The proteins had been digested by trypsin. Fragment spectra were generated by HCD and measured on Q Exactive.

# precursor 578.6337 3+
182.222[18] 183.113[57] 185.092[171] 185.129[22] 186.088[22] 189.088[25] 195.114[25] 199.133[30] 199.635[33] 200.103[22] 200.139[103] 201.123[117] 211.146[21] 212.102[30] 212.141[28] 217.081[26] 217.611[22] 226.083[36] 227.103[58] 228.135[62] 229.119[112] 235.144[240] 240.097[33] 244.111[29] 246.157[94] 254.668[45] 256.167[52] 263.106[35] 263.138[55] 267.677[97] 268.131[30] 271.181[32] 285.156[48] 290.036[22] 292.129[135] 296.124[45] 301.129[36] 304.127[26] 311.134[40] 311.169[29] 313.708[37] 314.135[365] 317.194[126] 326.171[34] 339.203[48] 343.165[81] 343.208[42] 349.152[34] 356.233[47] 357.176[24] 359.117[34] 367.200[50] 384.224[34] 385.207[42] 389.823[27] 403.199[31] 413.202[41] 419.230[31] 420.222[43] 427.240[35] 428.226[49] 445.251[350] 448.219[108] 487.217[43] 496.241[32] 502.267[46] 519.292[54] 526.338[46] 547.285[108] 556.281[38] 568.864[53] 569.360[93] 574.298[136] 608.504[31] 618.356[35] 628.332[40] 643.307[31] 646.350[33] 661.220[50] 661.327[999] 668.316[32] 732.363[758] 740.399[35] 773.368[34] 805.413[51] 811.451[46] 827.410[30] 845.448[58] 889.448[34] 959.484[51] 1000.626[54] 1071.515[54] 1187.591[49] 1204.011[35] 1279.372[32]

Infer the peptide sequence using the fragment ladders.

The precursor m/z of 578.6337 at charge 3+ translates to a neutral mass of 1732.879 Da.

y series | from C-terminus | start H2O + H+ (19.018):
y2 246.157: +227.139 = a gap consistent with A + R, or L/I + N, or Q + V
y3 317.194: +71.037 = A
y4 445.251: +128.057 = Q
y5 574.298: +129.047 = E
y6 661.327: +87.029 = S
y7 732.363: +71.036 = A
y8 845.448: +113.085 = L/I
y9 959.484: +114.036 = N
y11 1187.591: +228.107 = a gap consistent with D + L/I, or E + V, or M + P
The last y ion falls 546.30 short of MH+, which corresponds to a gap, left open

In the b series, reading runs from the N-terminus and begins at a proton (1.007):
b2 263.138: +262.131 = a gap consistent with V + Y
b4 448.219: +185.081 = a gap consistent with A + N, or G + Q
b5 547.285: +99.066 = V
b6 646.350: +99.065 = V
b8 889.448: +243.098 = a gap consistent with D + Q, or E + N, or G + W

Between the cleavages of b 646.350 and y 959.484, by the precursor mass: 129.06 = E

These steps get as far as <gap 262.131><gap 185.081>VVENLASEQA<gap 227.139>, leaving the gaps open. Read L as L or I.

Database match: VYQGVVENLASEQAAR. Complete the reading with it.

VY weighs 262.132, for the gap of 262.131.
QG weighs 185.080, for the gap of 185.081.
AR weighs 227.138, for the gap of 227.139.
The peptide's calculated mass is 1732.874 Da.

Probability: 0.99
Fragment annotation: 661.327 y6, 732.363 y7, 445.251 y4, 235.144 a2, 574.298 y5, 292.129 int YQ, 317.194 y3, 201.123 int VE-CO, 229.119 int VE, 547.285 b5, 448.219 b4, 200.139 int NL-CO, 246.157 y2, 228.135 int NL, 845.448 y8, 263.138 b2, 519.292 a5, 1071.515 y10-NH3, 256.167 int GVV, 959.484 y9, 1187.591 y11, 428.226 y4-NH3, 285.156 int QGV, 420.222 a4, 385.207 int GVVE, 556.281 y5-H2O, 618.356 a6, 427.240 y4-H2O, 889.448 b8, 349.152 int YQG, 384.224 int QGVV, 646.350 b6, 643.307 y6-H2O, 217.081 int SE, 189.088 int SE-CO, 357.176 int ENL, 186.088 int QG, 185.129 int LA, 200.103 int QA